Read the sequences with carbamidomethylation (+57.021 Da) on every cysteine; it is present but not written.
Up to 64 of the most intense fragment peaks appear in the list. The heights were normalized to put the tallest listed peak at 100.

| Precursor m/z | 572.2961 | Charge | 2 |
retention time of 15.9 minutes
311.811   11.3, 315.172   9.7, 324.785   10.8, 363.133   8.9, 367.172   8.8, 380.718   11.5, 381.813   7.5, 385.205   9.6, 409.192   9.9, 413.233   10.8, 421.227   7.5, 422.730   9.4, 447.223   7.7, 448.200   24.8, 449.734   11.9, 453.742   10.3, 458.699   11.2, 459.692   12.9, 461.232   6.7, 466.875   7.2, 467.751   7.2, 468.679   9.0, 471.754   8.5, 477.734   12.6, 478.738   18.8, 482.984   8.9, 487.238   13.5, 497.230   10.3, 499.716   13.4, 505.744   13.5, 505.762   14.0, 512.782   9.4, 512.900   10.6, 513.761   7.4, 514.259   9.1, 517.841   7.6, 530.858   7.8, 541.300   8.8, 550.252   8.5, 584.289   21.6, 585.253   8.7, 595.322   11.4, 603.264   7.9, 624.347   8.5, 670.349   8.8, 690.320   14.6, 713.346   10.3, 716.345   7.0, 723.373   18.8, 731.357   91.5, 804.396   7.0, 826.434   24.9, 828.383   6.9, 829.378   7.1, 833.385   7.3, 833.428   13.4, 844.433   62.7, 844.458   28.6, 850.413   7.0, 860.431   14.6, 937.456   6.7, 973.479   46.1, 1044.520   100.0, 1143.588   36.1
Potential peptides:
  VAELFYHHK (confident)
Mods: none | Error: -8.4 ppm | Explained intensity: 45% | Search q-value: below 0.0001 | Precursor neutral mass: 1142.578 Da | Residues whose order the peaks leave open: H8-K9
Fragment ions:
ion	m/z
y8	1044.520
y5	731.357
y7	973.479
p	1143.588
y6	844.458
y4	584.289
y7-NH3++	478.738
b6	723.373
b7	860.431
y7++	487.238
b4	413.233
y6++	422.730
y8-NH3++	514.259
int(FYHH)	585.253
y3	421.227
y8-H2O++	513.761

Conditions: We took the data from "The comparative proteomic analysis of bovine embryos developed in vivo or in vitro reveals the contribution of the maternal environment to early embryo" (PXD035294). Derived from Bos taurus. Sample conditions: material: pool of 4 embryos; time: 4-6 cell stage. Digestion of the proteins employed trypsin. Instrument | timsTOF.